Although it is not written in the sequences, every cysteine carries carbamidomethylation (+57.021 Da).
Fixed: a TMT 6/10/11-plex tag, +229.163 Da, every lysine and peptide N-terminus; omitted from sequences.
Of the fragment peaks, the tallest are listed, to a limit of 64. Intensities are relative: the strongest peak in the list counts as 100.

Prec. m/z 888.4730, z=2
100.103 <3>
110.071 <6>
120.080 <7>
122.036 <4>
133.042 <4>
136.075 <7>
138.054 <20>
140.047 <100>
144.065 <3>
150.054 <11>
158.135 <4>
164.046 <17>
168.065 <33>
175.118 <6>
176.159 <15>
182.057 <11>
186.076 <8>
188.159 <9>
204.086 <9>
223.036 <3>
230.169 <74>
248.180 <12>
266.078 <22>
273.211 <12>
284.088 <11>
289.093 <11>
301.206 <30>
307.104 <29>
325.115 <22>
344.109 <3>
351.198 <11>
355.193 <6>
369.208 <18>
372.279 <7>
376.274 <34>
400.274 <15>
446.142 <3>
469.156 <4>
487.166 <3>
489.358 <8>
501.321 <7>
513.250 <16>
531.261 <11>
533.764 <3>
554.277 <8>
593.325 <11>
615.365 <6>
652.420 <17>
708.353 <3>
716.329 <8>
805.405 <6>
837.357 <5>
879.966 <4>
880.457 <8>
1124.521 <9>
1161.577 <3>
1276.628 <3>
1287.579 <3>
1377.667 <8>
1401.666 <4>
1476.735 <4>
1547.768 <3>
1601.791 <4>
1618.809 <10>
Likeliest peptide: AVTNSCFDYLK
Conf.: 99%
Could also be: none close
Theoretical neutral mass: 1774.9330 Da
Precursor error: -0.8 ppm
Explained intensity: 32%
Bonds covered: 7 of 10
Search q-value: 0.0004
Protein match: BTB domain-containing protein (NEMVEDRAFT_v1g244343, A7SCQ0)
Protein positions: 226-236
Precursor neutral mass: 1774.931 Da
Identified fragments:
ion	m/z
y1	376.274
y2	489.358
y3	652.420
y7	1161.577
b1	301.206
b2	400.274
b3	501.321
b4	615.365
b8	1124.521
b9	1287.579
a1	273.211
a2	372.279
prec-NH3^2	879.966
Imm-F	120.080
Imm-C(cam)	133.042
Imm-Y	136.075
tag ion	230.169

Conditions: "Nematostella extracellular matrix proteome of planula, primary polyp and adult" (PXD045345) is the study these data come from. Taxonomy: Nematostella vectensis. Digested with trypsin. Instrument of acquisition: Q Exactive.